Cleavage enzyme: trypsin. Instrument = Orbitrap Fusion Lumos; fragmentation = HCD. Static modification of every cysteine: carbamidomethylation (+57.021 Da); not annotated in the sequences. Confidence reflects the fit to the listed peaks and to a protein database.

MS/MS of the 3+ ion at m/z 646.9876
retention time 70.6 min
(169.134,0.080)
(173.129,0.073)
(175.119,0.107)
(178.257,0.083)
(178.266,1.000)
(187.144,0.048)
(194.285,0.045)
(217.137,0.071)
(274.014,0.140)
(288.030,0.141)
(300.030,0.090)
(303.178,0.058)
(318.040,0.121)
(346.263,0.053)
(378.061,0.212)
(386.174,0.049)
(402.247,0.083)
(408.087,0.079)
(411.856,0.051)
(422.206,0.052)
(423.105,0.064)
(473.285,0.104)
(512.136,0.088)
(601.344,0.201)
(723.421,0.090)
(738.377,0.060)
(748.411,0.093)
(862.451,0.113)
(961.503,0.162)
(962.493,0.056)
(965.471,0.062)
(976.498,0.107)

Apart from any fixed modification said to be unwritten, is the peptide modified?
Negative.

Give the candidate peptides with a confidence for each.
LMNDFSAALNNFQAVQR
Certainty: 99%

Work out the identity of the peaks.
175.12 y1, 217.14 a2, 303.18 y2, 402.25 y3, 473.29 y4, 601.34 y5, 748.41 y6, 862.45 y7, 976.50 y8

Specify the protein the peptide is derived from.
Syntaxin-12 (STX12, A0A096MY17, Papio anubis), residues 106 to 122.

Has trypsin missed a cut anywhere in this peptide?
None present.

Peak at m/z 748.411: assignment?
Peak m/z 748.411 -> y6: the last 6 residues (FQAVQR), charge 1+.

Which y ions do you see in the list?
y1, y2, y3, y4, y5, y6, y7 and y8.